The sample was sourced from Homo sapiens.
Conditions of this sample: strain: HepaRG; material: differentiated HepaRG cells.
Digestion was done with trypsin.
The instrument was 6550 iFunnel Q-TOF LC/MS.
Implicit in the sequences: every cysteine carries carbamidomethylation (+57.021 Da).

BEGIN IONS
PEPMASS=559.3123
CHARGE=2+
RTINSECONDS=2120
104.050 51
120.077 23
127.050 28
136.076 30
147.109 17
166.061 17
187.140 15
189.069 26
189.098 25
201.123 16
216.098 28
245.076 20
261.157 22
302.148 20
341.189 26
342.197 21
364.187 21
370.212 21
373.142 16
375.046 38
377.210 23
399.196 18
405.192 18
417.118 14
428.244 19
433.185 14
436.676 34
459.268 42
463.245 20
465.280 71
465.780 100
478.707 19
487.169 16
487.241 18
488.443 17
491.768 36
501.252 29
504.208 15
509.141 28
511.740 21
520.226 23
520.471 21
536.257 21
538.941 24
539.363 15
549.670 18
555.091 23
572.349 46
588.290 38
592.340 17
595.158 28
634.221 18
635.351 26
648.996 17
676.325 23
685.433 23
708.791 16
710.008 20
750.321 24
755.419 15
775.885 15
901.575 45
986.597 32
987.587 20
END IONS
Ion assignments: Imm-M at 104.050, b2 at 189.069, a4 at 405.192, b4 at 433.185, y4 at 459.268, y8++ at 465.280, y5 at 572.349, y6 at 685.433, y9 at 986.597
Leading candidate: MGPFLLNAVR
Posterior probability: 99%
Could also be: none in contention
Monoisotopic mass: 1116.6114 Da
Cleavages seen: 5 of 9
Taxon: Homo sapiens
Order not fixed by the main ion series: P3-F4, N7-R10